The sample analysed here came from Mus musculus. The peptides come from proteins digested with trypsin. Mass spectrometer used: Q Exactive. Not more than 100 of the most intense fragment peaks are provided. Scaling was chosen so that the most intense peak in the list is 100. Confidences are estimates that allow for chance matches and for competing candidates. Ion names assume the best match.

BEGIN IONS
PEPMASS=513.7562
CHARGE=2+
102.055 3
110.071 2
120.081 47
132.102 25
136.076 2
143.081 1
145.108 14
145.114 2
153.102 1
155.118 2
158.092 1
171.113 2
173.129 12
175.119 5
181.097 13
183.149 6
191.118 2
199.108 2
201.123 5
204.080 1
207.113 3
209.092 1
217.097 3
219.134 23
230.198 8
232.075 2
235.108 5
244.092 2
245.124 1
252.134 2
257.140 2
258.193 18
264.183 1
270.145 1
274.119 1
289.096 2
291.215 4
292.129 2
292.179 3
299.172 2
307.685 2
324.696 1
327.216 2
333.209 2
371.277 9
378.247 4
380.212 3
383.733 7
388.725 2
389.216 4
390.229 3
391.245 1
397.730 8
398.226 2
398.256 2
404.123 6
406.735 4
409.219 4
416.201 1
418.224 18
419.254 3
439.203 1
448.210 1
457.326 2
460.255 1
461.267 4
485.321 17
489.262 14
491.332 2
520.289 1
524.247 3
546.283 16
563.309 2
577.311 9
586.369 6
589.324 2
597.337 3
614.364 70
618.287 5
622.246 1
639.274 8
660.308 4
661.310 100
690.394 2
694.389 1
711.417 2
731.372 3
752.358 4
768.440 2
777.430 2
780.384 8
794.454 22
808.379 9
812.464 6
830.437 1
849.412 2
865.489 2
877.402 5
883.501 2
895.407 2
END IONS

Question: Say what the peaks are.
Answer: 132.102 y1 +L, 219.134 y2 +S, 258.193 b1 +(itraq4)-I, 418.224 b2 +C(cam), 489.262 b3 +A, 546.283 b4 +G, 661.310 b5 +D, 808.379 b6 +F, 895.407 b7 +S, 201.123 y2-H2O, 877.402 b7-H2O, 230.198 a1, 390.229 a2, 461.267 a3, 780.384 a6, 204.080 int(C(cam)A-CO), 207.113 int(FS-CO), 217.097 int(FS-H2O), 232.075 int(C(cam)A), 235.108 int(FS), 244.092 int(AGD), 289.096 int(C(cam)AG), 404.123 int(C(cam)AGD), 120.081 F immonium, 145.108 cleaved tag

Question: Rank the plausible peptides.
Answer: (itraq4)-IC(cam)AGDFSL
Assignment confidence: 0.99

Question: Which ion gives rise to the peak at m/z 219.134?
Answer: m/z: 219.134 | Ion: y2 | Description: the last 2 residues (SL), charge 1+

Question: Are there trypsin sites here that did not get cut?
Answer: No site was missed.

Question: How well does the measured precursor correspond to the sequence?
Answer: The theoretical value, m/z 513.7560, yields a relative error of +0.5 ppm.

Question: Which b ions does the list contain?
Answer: b1, b2, b3, b4, b5, b6 and b7.